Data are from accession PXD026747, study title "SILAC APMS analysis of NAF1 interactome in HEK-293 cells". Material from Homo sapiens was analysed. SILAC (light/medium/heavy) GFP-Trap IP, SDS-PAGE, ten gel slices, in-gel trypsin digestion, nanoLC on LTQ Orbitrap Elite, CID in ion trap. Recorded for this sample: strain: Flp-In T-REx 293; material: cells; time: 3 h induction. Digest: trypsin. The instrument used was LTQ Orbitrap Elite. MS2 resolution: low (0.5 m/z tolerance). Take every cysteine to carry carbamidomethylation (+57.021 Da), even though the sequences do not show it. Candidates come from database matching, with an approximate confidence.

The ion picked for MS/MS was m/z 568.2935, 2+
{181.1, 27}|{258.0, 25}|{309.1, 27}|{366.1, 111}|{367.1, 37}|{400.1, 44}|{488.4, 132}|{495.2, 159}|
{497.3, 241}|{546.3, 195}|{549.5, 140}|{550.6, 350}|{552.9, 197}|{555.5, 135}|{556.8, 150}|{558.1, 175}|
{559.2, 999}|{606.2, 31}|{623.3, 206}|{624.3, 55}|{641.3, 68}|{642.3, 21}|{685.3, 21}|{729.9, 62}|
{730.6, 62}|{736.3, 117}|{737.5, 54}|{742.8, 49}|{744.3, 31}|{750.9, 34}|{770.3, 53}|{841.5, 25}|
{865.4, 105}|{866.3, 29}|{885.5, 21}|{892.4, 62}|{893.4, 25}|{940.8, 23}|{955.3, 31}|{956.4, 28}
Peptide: AAQELQEGQR[+6.0201], probability 99%
Elemental formula: C39[13C]6H76N16O18 | Monoisotopic mass: 1134.5725 Da | Cleavages seen: 8 of 9 | Protein match: Cystathionine beta-synthase (CBS, P35520) | Precursor neutral mass: 1134.572 Da | Residues whose order the peaks leave open: none
What each peak is:
181.1,y1
309.1,y2
366.1,y3
367.1,y3 M+1
400.1,b4
488.4,y8-H2O++
495.2,y4
497.3,y8++
559.2,precursor-H2O++
606.2,y5-NH3
623.3,y5
641.3,b6
642.3,b6 M+1
736.3,y6
737.5,y6 M+1
770.3,b7
865.4,y7
866.3,y7 M+1
955.3,b9